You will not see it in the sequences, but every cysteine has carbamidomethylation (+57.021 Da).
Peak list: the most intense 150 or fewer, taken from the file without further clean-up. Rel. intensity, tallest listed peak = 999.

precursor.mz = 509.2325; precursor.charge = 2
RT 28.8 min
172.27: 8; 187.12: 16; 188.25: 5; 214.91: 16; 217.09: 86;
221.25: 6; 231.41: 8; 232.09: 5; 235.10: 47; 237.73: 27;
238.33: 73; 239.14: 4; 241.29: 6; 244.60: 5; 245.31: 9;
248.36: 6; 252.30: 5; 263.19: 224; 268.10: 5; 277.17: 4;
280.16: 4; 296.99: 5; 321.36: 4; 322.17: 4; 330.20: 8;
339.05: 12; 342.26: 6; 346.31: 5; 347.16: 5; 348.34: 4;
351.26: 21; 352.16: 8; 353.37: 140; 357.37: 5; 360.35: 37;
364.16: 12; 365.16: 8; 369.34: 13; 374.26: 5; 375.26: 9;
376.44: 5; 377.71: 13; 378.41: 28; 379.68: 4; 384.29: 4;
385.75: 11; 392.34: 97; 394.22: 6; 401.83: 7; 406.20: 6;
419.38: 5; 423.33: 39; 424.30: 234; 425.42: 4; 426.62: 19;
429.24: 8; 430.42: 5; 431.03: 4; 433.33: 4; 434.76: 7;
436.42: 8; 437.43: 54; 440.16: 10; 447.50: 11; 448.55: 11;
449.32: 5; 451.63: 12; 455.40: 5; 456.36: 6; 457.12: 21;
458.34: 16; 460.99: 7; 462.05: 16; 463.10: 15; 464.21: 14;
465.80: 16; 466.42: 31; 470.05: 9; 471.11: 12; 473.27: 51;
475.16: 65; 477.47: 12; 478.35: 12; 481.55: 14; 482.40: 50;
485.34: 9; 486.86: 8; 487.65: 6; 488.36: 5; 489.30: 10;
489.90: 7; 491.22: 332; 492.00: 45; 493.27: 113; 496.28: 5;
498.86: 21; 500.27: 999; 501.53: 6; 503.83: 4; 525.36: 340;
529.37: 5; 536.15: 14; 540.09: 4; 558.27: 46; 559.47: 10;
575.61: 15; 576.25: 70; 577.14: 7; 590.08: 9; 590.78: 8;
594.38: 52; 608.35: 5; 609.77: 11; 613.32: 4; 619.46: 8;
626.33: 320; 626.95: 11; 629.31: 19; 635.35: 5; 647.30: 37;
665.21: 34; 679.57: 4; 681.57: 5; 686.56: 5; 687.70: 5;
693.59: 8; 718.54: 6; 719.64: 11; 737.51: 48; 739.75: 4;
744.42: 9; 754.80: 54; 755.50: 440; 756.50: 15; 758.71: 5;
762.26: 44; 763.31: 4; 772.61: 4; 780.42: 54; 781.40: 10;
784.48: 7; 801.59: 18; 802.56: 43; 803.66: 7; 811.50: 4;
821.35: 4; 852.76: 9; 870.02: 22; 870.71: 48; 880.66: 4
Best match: FDETTADGR[Label:13C(6)]
ID confidence: confident
Modified residues: a heavy SILAC label on R9
Calculated mass: 1016.4506 Da
Precursor neutral mass: 1016.450 Da
Order taken from the database: F1-D2, G8-R9
Ions assigned: y2+ (238.33), y3+ (353.37), y4+ (424.30), y5+ (525.36), y6+ (626.33), y7+ (755.50), y7++ (378.41), b2+ (263.19), b3+ (392.34), b4+ (493.27), b5+ (594.38), b7+ (780.42), y7-H2O+ (737.51), b5-H2O+ (576.25), b6-H2O+ (647.30), precursor-H2O++ (500.27), y4+ iso1 (425.42), b5-H2O+ iso1 (577.14), y7+ iso1 (756.50), b7+ iso1 (781.40)

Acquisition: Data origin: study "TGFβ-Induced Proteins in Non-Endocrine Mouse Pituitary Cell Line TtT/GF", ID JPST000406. This one is from Mus musculus. The sample: strain: TtT/GF; material: cultured cells; silac mix: vehicle (light) and TGFβ (heavy); fraction: fraction 1. Digestion was done with trypsin. Run on LTQ Orbitrap. Fragment masses are of low resolution, good to about 0.5 m/z.